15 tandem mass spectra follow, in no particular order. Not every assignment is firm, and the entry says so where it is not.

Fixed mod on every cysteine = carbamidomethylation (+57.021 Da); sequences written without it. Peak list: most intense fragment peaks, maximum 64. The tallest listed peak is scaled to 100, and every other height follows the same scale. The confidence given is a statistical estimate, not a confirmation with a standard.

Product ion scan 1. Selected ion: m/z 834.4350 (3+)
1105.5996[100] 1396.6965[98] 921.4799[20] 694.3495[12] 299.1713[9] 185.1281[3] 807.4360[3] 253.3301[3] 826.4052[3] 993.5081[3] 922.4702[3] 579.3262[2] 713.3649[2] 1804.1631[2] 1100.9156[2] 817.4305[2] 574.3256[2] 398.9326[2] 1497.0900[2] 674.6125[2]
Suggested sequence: no confident match

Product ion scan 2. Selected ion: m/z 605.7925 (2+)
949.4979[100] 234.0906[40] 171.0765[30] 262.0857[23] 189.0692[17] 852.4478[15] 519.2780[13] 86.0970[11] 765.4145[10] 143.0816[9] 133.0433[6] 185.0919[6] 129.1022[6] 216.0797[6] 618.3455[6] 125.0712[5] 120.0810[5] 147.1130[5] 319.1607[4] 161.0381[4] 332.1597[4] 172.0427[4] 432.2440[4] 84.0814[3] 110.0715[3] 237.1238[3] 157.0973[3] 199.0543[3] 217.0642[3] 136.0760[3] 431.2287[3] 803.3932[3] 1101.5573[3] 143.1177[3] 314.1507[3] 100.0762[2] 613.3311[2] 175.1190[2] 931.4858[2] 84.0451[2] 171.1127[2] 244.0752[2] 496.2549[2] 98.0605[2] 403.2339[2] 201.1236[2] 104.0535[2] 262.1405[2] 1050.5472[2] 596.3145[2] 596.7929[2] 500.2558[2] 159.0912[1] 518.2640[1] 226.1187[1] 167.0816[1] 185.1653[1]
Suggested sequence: CTPSFVSLGDK (confidence 99%)
Modified residues: only the fixed ones
Molecular formula: C52H83N13O18S
Theoretical neutral mass: 1209.5700 Da
Organism: Nematostella vectensis
Annotation:
147.1130 y1
262.1405 y2
319.1607 y3
432.2440 y4
519.2780 y5
618.3455 y6
765.4145 y7
852.4478 y8
949.4979 y9
1050.5472 y10
262.0857 b2
129.1022 y1-H2O
931.4858 y9-H2O
244.0752 b2-H2O
133.0433 a1
234.0906 a2
596.7929 prec-H2O 2+
143.1177 int LG-CO
157.0973 int PS-CO
167.0816 int PS-H2O
171.1127 int LG
185.0919 int PS
201.1236 int SL
314.1507 int PSF-H2O
332.1597 int PSF
431.2287 int PSFV
518.2640 int PSFVS
84.0814 imm. K-NH3
86.0970 imm. L/I
120.0810 imm. F

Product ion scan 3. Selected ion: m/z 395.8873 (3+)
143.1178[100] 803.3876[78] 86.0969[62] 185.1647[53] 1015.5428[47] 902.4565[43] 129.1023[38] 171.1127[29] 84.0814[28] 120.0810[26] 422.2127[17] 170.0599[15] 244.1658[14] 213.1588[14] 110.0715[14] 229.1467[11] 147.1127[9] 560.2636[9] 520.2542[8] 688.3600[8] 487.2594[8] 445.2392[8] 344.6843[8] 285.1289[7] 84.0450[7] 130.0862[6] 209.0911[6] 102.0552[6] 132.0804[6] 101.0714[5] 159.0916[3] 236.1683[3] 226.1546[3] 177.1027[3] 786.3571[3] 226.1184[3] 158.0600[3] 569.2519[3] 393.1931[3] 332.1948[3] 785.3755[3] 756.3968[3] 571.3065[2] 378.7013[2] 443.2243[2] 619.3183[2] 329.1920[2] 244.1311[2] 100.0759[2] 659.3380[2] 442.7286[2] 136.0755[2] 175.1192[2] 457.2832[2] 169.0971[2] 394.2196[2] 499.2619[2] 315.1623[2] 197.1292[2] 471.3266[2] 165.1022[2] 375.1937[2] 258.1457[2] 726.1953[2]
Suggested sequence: AVLVDKDNSPK (confidence 99%)
Modified residues: none
Molecular formula: C51H88N14O18
Theoretical neutral mass: 1184.6401 Da
Organism: Nematostella vectensis
Annotation:
147.1127 y1
244.1658 y2
445.2392 y4
560.2636 y5
688.3600 y6
344.6843 y6 2+
803.3876 y7
902.4565 y8
1015.5428 y9
171.1127 b2
129.1023 y1-H2O
130.0862 y1-NH3
226.1546 y2-H2O
785.3755 y7-H2O
786.3571 y7-NH3
393.1931 y7-H2O 2+
442.7286 y8-H2O 2+
143.1178 a2
185.1647 int VL-CO
213.1588 int VL
244.1311 int DK
84.0814 imm. K-NH3
86.0969 imm. L/I

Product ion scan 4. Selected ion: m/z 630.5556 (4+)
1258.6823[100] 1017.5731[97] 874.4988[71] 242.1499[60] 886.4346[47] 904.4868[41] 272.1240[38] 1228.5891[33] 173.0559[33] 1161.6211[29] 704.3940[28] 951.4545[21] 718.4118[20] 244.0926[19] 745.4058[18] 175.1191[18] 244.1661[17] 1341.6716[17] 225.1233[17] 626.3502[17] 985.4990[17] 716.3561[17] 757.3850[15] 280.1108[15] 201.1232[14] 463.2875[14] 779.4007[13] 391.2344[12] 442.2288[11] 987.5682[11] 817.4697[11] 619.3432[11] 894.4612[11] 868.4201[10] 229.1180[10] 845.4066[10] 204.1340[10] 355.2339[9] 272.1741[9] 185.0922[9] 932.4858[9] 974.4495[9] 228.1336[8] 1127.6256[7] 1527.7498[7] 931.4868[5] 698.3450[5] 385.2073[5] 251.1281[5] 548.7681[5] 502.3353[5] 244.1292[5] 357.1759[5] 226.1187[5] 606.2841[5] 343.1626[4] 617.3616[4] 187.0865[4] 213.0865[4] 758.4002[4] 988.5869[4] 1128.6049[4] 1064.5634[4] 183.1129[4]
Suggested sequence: ETFDKLEEWLNEVEMYSTKK (confidence 90%)
Modified residues: none
Molecular formula: C113H171N25O38S
Theoretical neutral mass: 2518.1938 Da
Organism: Nematostella vectensis
Annotation:
463.2875 y4
626.3502 y5
757.3850 y6
886.4346 y7
985.4990 y8
1228.5891 y10
1341.6716 y11
1527.7498 y12
868.4201 y7-H2O
548.7681 y9-H2O 2+
606.2841 y10-NH3 2+
213.0865 b2-H2O
716.3561 b6-H2O
845.4066 b7-H2O
974.4495 b8-H2O
343.1626 int NEV
357.1759 int LNE

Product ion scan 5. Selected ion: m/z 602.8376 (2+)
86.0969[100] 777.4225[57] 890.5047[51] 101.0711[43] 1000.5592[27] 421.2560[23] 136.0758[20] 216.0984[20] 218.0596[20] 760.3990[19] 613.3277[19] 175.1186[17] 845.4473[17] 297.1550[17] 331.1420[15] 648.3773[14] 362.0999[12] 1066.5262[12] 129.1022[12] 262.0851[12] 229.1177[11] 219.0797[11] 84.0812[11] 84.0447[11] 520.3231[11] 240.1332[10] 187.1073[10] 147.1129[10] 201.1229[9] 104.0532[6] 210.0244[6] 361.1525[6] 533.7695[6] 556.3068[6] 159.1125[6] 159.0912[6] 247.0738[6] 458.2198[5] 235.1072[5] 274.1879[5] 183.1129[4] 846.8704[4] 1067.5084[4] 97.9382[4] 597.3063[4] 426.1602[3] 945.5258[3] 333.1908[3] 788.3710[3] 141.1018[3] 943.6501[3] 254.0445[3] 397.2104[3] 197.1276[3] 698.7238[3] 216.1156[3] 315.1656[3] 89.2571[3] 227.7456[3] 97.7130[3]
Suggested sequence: VSQLEQVFVR (confidence 99%)
Modified residues: none
Molecular formula: C54H89N15O16
Theoretical neutral mass: 1203.6612 Da
Organism: Nematostella vectensis
Annotation:
175.1186 y1
274.1879 y2
421.2560 y3
520.3231 y4
648.3773 y5
777.4225 y6
890.5047 y7
187.1073 b2
315.1656 b3
760.3990 y6-NH3
1000.5592 y8-H2O
297.1550 b3-H2O
159.1125 a2
216.0984 int SQ
84.0447 imm. E-H2O
86.0969 imm. L/I
101.0711 imm. Q

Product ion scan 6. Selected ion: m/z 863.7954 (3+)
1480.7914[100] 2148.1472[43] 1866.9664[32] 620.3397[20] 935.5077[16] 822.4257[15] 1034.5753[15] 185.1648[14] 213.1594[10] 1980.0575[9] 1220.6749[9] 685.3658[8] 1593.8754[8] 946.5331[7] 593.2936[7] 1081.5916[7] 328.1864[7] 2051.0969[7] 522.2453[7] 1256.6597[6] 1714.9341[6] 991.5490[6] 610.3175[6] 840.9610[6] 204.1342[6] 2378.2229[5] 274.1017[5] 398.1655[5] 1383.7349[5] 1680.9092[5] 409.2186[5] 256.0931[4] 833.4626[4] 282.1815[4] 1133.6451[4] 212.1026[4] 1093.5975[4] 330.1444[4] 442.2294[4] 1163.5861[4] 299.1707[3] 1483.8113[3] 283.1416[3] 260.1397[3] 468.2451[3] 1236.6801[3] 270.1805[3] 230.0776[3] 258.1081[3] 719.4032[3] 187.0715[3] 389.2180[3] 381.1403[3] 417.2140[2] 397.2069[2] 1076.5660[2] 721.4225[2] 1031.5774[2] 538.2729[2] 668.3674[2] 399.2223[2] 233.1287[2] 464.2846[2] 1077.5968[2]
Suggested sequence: IVDNPALGESLPYSVVLHYLFSR (confidence 99%)
Modified residues: none
Molecular formula: C121H185N29O34
Theoretical neutral mass: 2588.3639 Da
Organism: Nematostella vectensis
Annotation:
409.2186 y3
685.3658 y5
822.4257 y6
935.5077 y7
1034.5753 y8
1133.6451 y9
1220.6749 y10
1383.7349 y11
1480.7914 y12
1593.8754 y13
1680.9092 y14
840.9610 y14 2+
1866.9664 y16
1980.0575 y17
2051.0969 y18
2148.1472 y19
213.1594 b2
328.1864 b3
442.2294 b4
610.3175 b6
593.2936 b6-NH3
185.1648 a2
187.0715 int GE
212.1026 int NP
230.0776 int DN
256.0931 int GES-H2O
274.1017 int GES
282.1815 int PAL
283.1416 int NPA
398.1655 int DNPA
468.2451 int PALGE

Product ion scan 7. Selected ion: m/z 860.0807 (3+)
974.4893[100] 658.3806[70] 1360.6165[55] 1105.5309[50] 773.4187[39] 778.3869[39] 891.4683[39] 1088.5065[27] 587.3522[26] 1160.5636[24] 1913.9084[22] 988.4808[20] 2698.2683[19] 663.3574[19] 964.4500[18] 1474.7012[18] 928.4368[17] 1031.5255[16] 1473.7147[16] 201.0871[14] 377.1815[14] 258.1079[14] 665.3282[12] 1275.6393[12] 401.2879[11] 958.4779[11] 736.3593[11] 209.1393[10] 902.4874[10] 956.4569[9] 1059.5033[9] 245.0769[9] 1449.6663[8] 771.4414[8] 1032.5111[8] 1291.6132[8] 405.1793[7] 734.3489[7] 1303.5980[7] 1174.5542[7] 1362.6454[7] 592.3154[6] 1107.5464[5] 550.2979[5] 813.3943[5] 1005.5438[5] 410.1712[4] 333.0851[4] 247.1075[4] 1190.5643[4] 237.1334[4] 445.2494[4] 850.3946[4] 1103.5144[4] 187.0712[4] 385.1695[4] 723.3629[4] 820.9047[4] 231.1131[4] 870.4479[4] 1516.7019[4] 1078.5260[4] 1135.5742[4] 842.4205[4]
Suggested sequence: AEGFIFSHVADEGLMNSDAGELLR (confidence 99%)
Modified residues: none
Molecular formula: C112H172N30O38S
Theoretical neutral mass: 2577.2170 Da
Organism: Nematostella vectensis
Annotation:
401.2879 y3
587.3522 y5
658.3806 y6
773.4187 y7
974.4893 y9
1105.5309 y10
1275.6393 y12
1913.9084 y18
201.0871 b2
258.1079 b3
405.1793 b4
665.3282 b6
988.4808 b9
1174.5542 b11
1303.5980 b12
1360.6165 b13
1473.7147 b14
1088.5065 y10-NH3
1078.5260 y20-H2O 2+
734.3489 b7-H2O
377.1815 a4
187.0712 int EG
209.1393 int HV-CO
237.1334 int HV
245.0769 int DE

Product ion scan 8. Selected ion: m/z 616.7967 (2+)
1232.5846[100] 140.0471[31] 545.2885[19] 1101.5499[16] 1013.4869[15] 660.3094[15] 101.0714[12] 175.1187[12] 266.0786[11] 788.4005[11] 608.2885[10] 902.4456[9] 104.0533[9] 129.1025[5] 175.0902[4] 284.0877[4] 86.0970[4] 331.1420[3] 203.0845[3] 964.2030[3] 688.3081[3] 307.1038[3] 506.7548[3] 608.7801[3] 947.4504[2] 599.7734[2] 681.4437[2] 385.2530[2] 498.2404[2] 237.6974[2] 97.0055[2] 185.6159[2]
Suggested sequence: MAQNKDCPIR (confidence 99%)
Modified residues: only the fixed ones
Molecular formula: C49H85N17O16S2
Theoretical neutral mass: 1231.5802 Da
Organism: Nematostella vectensis
Annotation:
175.1187 y1
385.2530 y3
545.2885 y4
660.3094 y5
788.4005 y6
902.4456 y7
1101.5499 y9
203.0845 b2
331.1420 b3
688.3081 b6
1013.4869 y8-NH3
506.7548 y8-H2O 2+
175.0902 a2
608.2885 prec-NH3 2+
1232.5846 prec
86.0970 imm. L/I
101.0714 imm. Q
104.0533 imm. M

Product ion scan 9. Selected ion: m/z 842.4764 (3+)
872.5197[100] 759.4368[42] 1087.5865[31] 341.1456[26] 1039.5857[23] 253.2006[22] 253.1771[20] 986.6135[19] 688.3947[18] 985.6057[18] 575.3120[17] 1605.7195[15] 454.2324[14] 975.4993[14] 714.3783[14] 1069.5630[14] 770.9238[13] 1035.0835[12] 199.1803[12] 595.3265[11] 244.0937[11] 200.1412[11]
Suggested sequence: LLVGGFGLCGIPENLIIALNASGVK (confidence 90%)
Modified residues: only the fixed ones
Molecular formula: C115H193N29O32S
Theoretical neutral mass: 2524.4087 Da
Organism: Nematostella vectensis
Annotation:
575.3120 y6
688.3947 y7
759.4368 y8
872.5197 y9
985.6057 y10
1087.5865 b11
199.1803 a2
244.0937 int EN
341.1456 int PEN
986.6135 y10 isotope

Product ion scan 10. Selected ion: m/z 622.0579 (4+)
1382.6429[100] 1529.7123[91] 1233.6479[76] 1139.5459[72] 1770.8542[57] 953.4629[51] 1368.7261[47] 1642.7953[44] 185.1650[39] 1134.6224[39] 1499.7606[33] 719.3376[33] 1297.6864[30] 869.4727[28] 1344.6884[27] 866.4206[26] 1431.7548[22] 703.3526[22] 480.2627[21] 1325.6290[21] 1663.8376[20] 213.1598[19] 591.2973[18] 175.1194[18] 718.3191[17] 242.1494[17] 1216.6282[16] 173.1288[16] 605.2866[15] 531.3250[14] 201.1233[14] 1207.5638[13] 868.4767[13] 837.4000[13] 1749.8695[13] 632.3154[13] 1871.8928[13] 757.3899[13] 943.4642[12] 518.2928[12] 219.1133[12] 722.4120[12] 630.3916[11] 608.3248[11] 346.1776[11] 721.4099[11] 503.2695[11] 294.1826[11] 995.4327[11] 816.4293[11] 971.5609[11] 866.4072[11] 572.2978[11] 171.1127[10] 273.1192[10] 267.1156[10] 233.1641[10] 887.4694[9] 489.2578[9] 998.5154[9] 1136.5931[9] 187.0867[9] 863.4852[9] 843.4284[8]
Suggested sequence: VLTGNETGALFGWWSFFCHKK (confidence 99%)
Modified residues: only the fixed ones
Molecular formula: C118H165N29O29S
Theoretical neutral mass: 2484.2049 Da
Organism: Nematostella vectensis
Annotation:
572.2978 y4
953.4629 y7
1139.5459 y8
1325.6290 y9
1382.6429 y10
1529.7123 y11
1642.7953 y12
1770.8542 y14
1871.8928 y15
213.1598 b2
843.4284 b9
185.1650 a2
242.1494 int GAL
273.1192 int TGN

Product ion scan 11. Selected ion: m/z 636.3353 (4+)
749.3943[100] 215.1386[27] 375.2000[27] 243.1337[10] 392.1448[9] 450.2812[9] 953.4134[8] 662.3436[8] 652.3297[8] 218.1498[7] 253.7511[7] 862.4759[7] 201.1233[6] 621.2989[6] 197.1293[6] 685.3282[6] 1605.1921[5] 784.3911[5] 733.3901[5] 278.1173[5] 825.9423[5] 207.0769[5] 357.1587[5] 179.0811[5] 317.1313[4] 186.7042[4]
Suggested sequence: LETDPTHVIGLFEDLLPSDFRK (confidence 90%)
Modified residues: none
Molecular formula: C116H180N28O36
Theoretical neutral mass: 2541.3115 Da
Organism: Nematostella vectensis
Annotation:
450.2812 y3
749.3943 y6
375.2000 y6 2+
862.4759 y7
243.1337 b2
662.3436 b12 2+
784.3911 b14 2+
215.1386 a2
392.1448 int FED

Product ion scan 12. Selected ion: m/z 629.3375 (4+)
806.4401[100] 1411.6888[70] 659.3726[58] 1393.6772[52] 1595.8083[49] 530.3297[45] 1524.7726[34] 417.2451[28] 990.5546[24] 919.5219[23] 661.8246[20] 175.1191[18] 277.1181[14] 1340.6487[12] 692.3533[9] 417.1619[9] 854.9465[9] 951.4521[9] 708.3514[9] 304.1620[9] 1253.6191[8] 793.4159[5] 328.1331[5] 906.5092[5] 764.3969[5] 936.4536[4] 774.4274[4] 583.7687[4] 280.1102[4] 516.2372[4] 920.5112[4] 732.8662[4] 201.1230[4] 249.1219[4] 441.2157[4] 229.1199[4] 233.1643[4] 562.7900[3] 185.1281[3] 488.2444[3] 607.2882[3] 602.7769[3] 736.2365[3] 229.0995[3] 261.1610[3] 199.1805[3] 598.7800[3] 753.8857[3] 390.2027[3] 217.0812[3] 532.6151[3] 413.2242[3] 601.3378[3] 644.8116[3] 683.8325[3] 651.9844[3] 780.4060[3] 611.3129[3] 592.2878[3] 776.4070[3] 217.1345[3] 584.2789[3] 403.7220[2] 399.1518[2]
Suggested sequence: IGKHELDIMSESAIAIFEIIER (confidence 99%)
Modified residues: none
Molecular formula: C112H184N28O35S
Theoretical neutral mass: 2513.3200 Da
Organism: Nematostella vectensis
Annotation:
175.1191 y1
304.1620 y2
417.2451 y3
530.3297 y4
659.3726 y5
806.4401 y6
403.7220 y6 2+
919.5219 y7
990.5546 y8
793.4159 b7
906.5092 b8
562.7900 b10 2+
1253.6191 b11
1340.6487 b12
1411.6888 b13
1524.7726 b14
1595.8083 b15
854.9465 b16 2+
661.8246 b12-H2O 2+
1393.6772 b13-H2O
753.8857 b14-H2O 2+
185.1281 int AI
201.1230 int LD-CO
217.0812 int SE
229.1199 int LD
233.1643 int IF-CO
249.1219 int FE-CO
261.1610 int IF
277.1181 int FE
390.2027 int IFE

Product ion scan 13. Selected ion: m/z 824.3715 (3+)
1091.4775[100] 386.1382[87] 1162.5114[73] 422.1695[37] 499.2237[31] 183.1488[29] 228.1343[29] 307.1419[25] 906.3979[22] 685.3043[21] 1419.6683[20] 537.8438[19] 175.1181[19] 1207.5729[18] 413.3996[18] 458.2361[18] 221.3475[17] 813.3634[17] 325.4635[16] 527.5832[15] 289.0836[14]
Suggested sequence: (+42.01)-MDPLWGYFSAVAGQDQQIDCK (confidence 99%)
Modified residues: acetylation on the N-terminus
Molecular formula: C109H159N27O35S2
Theoretical neutral mass: 2470.0933 Da
Organism: Nematostella vectensis
Annotation:
307.1419 y2
422.1695 y3
906.3979 y7
1091.4775 y9
1162.5114 y10
1419.6683 y13
289.0836 b2
386.1382 b3
499.2237 b4
685.3043 b5
228.1343 int VAG

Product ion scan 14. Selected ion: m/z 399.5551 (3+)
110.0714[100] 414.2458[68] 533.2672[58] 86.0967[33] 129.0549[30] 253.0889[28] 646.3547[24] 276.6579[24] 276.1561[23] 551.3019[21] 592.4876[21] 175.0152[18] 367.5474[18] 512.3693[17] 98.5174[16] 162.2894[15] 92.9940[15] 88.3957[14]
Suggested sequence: RGSLHIQETR (confidence 90%)
Modified residues: none
Molecular formula: C49H85N19O16
Theoretical neutral mass: 1195.6422 Da
Annotation:
533.2672 y4
646.3547 y5
414.2458 b4
551.3019 b5
276.1561 b5 2+
86.0967 imm. L/I
110.0714 imm. H

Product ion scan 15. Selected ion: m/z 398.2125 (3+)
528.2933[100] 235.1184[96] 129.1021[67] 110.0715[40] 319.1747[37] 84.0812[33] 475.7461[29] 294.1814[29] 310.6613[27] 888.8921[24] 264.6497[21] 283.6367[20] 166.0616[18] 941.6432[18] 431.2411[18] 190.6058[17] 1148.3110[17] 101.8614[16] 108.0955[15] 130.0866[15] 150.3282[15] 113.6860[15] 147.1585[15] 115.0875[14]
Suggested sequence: NKHDAVPHFK (confidence 99%)
Modified residues: none
Molecular formula: C54H81N17O14
Theoretical neutral mass: 1191.6149 Da
Organism: Nematostella vectensis
Annotation:
294.1814 y2
431.2411 y3
528.2933 y4
264.6497 y4 2+
475.7461 y8 2+
190.6058 b3 2+
283.6367 b5 2+
129.1021 y1-H2O
130.0866 y1-NH3
235.1184 int PH
84.0812 imm. K-NH3
110.0715 imm. H

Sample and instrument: The sample under study is from Nematostella vectensis. The peptides result from digestion with trypsin. Instrument for these spectra: Q Exactive. The peak lists were processed by MaxQuant, which moves fragments of known charge to their 1+ m/z.